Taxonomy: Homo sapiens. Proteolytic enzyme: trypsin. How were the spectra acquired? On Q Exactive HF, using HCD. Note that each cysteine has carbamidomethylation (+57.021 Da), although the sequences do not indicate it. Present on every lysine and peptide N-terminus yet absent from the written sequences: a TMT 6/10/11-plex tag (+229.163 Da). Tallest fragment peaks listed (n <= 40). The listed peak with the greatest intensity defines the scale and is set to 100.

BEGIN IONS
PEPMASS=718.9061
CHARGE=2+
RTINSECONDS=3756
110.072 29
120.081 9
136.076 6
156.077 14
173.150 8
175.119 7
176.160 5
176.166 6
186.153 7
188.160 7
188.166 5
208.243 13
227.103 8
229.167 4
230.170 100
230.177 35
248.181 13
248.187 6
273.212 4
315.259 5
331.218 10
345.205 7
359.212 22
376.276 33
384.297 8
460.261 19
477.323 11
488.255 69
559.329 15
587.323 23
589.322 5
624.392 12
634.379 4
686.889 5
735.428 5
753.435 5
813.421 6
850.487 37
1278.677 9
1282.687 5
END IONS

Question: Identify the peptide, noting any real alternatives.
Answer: EEVPEFTK - 0.99

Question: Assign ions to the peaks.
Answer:
y1	376.276
y2	477.323
y3	624.392
y4	753.435
y5	850.487
b1	359.212
b2	488.255
b3	587.323
b5	813.421
y4-H2O	735.428
a1	331.218
a2	460.261
a3	559.329
int(PE)	227.103
F immonium	120.081
whole tag	230.170

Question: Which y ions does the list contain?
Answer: y1, y2, y3, y4 and y5.

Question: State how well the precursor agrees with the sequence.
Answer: The calculated m/z comes out at 718.9055, for an error of +0.8 ppm.

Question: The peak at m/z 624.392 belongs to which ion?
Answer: m/z 624.392 is labelled y3, which refers to the last 3 residues (FTK), charge 1+.

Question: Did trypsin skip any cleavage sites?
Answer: Zero.